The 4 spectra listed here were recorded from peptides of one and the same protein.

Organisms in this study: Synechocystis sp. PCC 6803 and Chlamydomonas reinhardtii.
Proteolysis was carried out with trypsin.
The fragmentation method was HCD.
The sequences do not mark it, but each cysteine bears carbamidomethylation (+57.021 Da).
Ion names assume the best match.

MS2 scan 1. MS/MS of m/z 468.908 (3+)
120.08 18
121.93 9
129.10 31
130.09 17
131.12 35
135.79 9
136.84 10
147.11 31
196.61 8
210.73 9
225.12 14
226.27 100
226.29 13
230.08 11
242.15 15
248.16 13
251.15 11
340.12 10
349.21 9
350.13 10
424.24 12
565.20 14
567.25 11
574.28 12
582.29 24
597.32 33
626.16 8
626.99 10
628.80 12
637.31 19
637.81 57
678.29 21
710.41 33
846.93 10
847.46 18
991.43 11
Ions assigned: 147.11 y1 +K, 248.16 y2 +T, 349.21 y3 +T, 597.32 y5 +FT, 710.41 y6 +L, 847.46 y7 +H, 424.24 y7 2+, 582.29 y10 2+ +NDS, 242.15 b2 +LQ, 129.10 y1-H2O, 130.09 y1-NH3, 637.31 y11-H2O 2+, 637.81 y11-NH3 2+, 225.12 b2-NH3, 678.29 b6-NH3, 230.08 int ND, 251.15 int HL, 340.12 int DSH, 120.08 immonium F
Putative IDs:
1) LQNDSHLFTTTK [99%]

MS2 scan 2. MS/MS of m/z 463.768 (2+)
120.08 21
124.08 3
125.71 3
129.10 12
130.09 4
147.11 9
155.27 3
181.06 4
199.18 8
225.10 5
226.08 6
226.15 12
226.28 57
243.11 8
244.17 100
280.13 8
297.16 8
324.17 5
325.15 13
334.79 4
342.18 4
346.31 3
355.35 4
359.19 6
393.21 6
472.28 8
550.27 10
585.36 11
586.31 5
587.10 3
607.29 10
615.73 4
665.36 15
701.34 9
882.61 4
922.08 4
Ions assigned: 147.11 y1 +K, 244.17 y2 +P, 359.19 y3 +D, 472.28 y4 +L, 585.36 y5 +L, 243.11 b2 +QN, 342.18 b3 +V, 129.10 y1-H2O, 130.09 y1-NH3, 226.15 y2-H2O, 225.10 b2-H2O, 226.08 b2-NH3, 324.17 b3-H2O, 325.15 b3-NH3, 665.36 b6-H2O
Putative IDs:
1) QNVLLDPK [99%]

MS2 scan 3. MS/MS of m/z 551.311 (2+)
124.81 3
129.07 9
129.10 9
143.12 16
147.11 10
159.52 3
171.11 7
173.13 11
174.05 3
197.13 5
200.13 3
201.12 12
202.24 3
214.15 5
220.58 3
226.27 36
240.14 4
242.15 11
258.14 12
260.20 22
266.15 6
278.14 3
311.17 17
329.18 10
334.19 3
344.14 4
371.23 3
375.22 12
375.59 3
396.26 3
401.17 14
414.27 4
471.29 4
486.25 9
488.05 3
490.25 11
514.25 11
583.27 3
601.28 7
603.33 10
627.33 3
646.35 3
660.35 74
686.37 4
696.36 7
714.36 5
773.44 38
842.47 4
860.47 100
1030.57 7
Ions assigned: 147.11 y1 +K, 260.20 y2 +L, 375.22 y3 +D, 490.25 y4 +D, 603.33 y5 +L, 660.35 y6 +G, 773.44 y7 +L, 860.47 y8 +S, 1030.57 y10 +GI, 129.07 b2 +AG, 242.15 b3 +I, 329.18 b4 +S, 129.10 y1-H2O, 842.47 y8-H2O, 311.17 b4-H2O, 214.15 a3, 143.12 int GI-CO, 171.11 int GI, 173.13 int IS-CO, 201.12 int IS, 240.14 int GIS-H2O, 258.14 int GIS, 344.14 int LDD, 371.23 int GISL, 401.17 int GLDD
Putative IDs:
1) AGISLGLDDLK [99%]

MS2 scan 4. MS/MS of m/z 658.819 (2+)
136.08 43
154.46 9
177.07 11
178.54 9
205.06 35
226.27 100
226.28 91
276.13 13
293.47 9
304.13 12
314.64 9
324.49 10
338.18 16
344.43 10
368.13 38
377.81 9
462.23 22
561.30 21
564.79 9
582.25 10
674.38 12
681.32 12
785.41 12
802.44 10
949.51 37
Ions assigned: 462.23 y4, 561.30 y5 +V, 674.38 y6 +L, 802.44 y7 +Q, 949.51 y8 +F, 205.06 b2 +M(ox)G, 368.13 b3 +Y, 785.41 y7-NH3, 304.13 b3-CH4SO, 177.07 a2, 276.13 int FQ, 136.08 immonium Y
Putative IDs:
1) M(ox)GYFQLVNSNK [99%]

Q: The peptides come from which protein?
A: DNA-directed RNA polymerase subunit beta'' (rpoC2, Q7PCJ6, Chlamydomonas reinhardtii).